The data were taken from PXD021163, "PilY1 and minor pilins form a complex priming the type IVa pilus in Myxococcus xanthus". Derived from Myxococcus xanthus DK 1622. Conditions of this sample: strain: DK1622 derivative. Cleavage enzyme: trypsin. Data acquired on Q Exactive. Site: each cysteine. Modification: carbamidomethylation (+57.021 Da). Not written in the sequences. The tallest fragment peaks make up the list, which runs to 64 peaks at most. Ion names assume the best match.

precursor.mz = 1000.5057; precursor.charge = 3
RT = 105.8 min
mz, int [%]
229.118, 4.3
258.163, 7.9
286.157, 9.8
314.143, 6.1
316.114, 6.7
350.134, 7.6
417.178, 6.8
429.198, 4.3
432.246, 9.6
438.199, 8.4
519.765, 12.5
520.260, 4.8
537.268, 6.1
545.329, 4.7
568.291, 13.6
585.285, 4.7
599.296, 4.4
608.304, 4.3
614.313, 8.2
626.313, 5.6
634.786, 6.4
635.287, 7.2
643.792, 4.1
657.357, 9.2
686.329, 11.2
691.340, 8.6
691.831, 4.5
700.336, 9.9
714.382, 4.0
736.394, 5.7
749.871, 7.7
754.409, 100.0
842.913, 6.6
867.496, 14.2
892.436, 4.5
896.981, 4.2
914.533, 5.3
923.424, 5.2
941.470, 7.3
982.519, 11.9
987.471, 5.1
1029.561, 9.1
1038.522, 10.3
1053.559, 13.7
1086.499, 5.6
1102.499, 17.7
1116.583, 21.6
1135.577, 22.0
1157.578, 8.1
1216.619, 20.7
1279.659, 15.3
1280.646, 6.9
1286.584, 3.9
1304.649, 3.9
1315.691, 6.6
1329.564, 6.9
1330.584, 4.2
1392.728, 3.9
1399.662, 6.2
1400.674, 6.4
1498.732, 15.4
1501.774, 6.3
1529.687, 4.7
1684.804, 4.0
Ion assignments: y4 at 432.246, y7 +PGA at 657.357, y8 +P at 754.409, y9 +L at 867.496, y10 +D at 982.519, y11 +A at 1053.559, y12 +Y at 1216.619, y13 +V at 1315.691, y14 +W at 1501.774, y22^2 at 1157.578, b5 at 599.296, b6 +S at 686.329, b9 +PGF at 987.471, b10 +D at 1102.499, b12 +PS at 1286.584, b12^2 at 643.792, b13 +L at 1399.662, b13^2 at 700.336, b14 +V at 1498.732, b14^2 at 749.871, b15 +W at 1684.804, b15^2 at 842.913, b16^2 +V at 892.436, y8-H2O at 736.394, b12-H2O^2 at 634.786, b12-NH3^2 at 635.287, b13-H2O^2 at 691.340, b13-NH3^2 at 691.831, DL internal at 229.118, VW internal at 286.157, YAD internal at 350.134, PGFD internal at 417.178, PPGAD internal at 438.199, PPGADV internal at 537.268, b13 isotope at 1400.674
Putative peptide: VNTHFSPGFDPSLVWVYADLPPGADVAK - 0.99
Chemical formula: C141H203N33O40 | Calculated monoisotopic mass: 2998.4865 Da | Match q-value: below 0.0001 | Residues the ladder does not order: V1-F5, P7-F9, P11-S12, P22-A24, D25-K28